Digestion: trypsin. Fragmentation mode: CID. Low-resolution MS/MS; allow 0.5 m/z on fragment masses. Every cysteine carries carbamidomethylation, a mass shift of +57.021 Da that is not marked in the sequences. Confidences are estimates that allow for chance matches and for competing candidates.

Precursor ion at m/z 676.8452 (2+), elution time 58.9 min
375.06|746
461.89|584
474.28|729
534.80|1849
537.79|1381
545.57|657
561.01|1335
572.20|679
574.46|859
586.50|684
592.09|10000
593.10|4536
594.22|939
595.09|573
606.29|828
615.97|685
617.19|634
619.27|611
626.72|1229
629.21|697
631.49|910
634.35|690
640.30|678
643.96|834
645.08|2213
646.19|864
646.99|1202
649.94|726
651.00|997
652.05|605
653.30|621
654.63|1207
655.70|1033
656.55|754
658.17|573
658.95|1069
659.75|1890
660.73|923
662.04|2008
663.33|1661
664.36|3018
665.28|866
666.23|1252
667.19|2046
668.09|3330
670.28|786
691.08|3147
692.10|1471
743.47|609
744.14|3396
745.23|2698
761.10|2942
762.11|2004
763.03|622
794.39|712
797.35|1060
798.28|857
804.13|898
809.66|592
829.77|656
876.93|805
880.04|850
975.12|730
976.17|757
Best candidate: YDVGNLVPSNFK
Chance of being right: 99%
Mods: none; Molecular formula: C62H93N15O19; Calculated monoisotopic mass: 1351.6772 Da; Mass error: -1.0 ppm
Annotation: [(592.09, "y(5)"), (593.10, "y(5) M+1"), (744.14, "b(7)-NH3"), (668.09, "precursor-H2O 2+"), (691.08, "y(6)"), (761.10, "b(7)"), (645.08, "b(6)-NH3"), (662.04, "b(6)"), (692.10, "y(6) M+1"), (537.79, "y(10) 2+"), (804.13, "y(7)"), (646.19, "b(6)-NH3 M+1")]